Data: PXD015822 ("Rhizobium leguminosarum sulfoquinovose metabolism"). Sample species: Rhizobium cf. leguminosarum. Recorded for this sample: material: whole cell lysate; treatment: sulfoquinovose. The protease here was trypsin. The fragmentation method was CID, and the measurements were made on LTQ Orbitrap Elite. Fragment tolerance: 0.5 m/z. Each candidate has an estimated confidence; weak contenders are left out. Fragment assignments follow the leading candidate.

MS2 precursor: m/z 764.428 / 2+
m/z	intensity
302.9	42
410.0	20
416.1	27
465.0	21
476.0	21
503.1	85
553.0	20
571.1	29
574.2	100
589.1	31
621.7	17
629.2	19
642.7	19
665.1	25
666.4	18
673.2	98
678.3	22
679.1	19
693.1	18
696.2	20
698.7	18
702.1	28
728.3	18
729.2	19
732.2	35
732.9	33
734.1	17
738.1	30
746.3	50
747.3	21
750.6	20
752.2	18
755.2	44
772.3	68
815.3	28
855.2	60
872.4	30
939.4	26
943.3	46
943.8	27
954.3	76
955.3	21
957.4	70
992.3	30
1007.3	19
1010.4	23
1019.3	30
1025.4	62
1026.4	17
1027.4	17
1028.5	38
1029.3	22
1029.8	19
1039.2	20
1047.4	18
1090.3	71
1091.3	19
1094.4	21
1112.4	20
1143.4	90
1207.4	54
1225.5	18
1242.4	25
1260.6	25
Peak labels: 574.2 -> y6, 673.2 -> y7, 1143.4 -> y12, 503.1 -> y5, 954.3 -> b10, 957.4 -> y10, 772.3 -> y8, 1025.4 -> b11, 855.2 -> b9, 755.2 -> precursor-H2O(2+), 302.9 -> y3, 1028.5 -> y11, 571.1 -> b6, 416.1 -> y4, 939.4 -> y10-H2O, 1242.4 -> y13, 1010.4 -> y11-H2O, 678.3 -> y14(2+), 1029.3 -> y11 isotope, 1094.4 -> b12-H2O, 955.3 -> b10 isotope, 1112.4 -> b12, 553.0 -> b6-H2O, 1007.3 -> b11-H2O, 1225.5 -> b13, 1026.4 -> b11 isotope, 621.7 -> y13(2+)
Candidates:
  TAIVDAGQVVASIGAR - uncertain, 50%
  TAIVDAGQVVASLGAR - uncertain, 50%
Leucine and isoleucine cannot be told apart here.
Measured neutral mass: 1526.841 Da